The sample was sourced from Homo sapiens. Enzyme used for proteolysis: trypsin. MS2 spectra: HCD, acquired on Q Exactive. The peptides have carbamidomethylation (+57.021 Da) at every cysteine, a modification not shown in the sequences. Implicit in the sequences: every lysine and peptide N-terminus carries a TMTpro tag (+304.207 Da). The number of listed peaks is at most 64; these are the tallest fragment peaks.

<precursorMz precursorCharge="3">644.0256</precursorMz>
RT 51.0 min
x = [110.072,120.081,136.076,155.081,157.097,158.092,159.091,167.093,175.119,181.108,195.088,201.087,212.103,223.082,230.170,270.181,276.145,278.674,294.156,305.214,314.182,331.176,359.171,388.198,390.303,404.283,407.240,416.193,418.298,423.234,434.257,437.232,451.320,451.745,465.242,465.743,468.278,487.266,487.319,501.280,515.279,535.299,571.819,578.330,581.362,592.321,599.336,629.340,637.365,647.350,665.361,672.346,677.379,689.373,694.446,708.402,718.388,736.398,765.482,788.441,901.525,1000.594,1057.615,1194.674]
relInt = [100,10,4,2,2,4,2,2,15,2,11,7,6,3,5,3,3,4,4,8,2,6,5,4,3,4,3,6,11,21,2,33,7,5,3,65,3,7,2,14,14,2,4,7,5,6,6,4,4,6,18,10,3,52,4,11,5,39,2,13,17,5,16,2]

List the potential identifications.
LCSAHGVLVPGGFGVR (confidence 99%)

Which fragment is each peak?
110.072 Imm-H, 465.743 b(6)^2, 689.373 y(7), 736.398 b(4), 437.232 b(5)^2, 665.361 b(3), 901.525 y(9), 1057.615 y(11), 175.119 y(1), 515.279 b(7)^2, 788.441 y(8), 708.402 a(4), 195.088 internal HG, 418.298 b(1), 672.346 y(7)-NH3, 120.081 Imm-F, 305.214 intact tag, 578.330 b(2), 416.193 internal PGGFG, 647.350 b(3)-H2O, 212.103 internal PGG, 592.321 y(6), 1000.594 y(10), 718.388 b(4)-H2O, 359.171 internal PGGF, 158.092 y(1)-NH3, 571.819 b(8)^2, 294.156 internal HGV, 637.365 a(3), 270.181 internal GVL, 407.240 internal HGVL, 390.303 a(1), 167.093 internal HG-CO, 1194.674 y(12), 155.081 internal PG, 535.299 y(5), 157.097 internal GV, 314.182 y(3)-NH3

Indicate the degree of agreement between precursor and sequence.
Taking 644.0266 as the calculated m/z, the error equals -1.5 ppm.

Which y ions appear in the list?
y1, y5, y6, y7, y8, y9, y10, y11 and y12.

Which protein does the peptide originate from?
CTP synthase 1 (CTPS1, P17812), residues 361 to 376.

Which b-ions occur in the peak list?
b1, b2, b3, b4, b5, b6, b7 and b8.